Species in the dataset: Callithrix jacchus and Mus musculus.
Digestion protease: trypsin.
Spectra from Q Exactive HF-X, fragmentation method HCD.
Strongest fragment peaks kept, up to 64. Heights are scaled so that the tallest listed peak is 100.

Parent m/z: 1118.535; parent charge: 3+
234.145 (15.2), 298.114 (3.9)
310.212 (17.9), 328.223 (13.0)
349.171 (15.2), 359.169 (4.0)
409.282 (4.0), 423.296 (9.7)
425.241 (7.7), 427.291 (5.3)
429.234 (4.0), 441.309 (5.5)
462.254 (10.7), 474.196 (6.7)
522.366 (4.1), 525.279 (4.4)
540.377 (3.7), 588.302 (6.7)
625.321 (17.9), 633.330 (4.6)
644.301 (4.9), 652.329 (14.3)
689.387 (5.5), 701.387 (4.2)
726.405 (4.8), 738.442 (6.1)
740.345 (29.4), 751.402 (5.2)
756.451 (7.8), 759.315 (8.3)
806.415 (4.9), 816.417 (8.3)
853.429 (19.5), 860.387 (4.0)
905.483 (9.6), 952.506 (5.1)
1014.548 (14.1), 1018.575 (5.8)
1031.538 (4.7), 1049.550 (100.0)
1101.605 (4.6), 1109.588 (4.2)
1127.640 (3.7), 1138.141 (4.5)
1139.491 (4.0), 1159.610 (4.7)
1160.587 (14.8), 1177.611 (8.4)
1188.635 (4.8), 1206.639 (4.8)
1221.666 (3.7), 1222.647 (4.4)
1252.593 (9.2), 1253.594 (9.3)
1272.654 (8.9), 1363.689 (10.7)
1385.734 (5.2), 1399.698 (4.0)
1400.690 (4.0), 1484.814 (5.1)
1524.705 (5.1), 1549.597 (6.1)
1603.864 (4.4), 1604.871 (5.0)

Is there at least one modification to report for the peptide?
Yes. Modification(s): carboxymethylation on C19.

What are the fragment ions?
234.15 y(2) +SK | 349.17 y(3) +D | 462.25 y(4) +I | 625.32 y(5) +Y | 740.35 y(6) +D | 853.43 y(7) +I | 952.51 y(8) +V | 1049.55 y(9) +P | 525.28 y(9)^2 | 1177.61 y(10) +Q | 1363.69 y(11) +W | 1524.71 y(12) +C[+58.0055] | 328.22 b(3) +LLT | 441.31 b(4) +I | 540.38 b(5) +V | 756.45 b(7) +DT | 1031.54 y(9)-H2O | 1159.61 y(10)-H2O | 1160.59 y(10)-NH3 | 310.21 b(3)-H2O | 423.30 b(4)-H2O | 522.37 b(5)-H2O | 738.44 b(7)-H2O | 359.17 internal-PGFG | 425.24 internal-PVID | 427.29 internal-LTIV | 429.23 internal-TIVD | 474.20 internal-PGFGD | 588.30 internal-PVIDY | 701.39 internal-PVIDYI

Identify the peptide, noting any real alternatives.
LLTIVDTPGFGDAVDNSNC[+58.0055]WQPVIDYIDSK (near certain, 99%)

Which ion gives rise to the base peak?
m/z 1049.550 corresponds to y(9), i.e. the last 9 residues (PVIDYIDSK), charge 1+.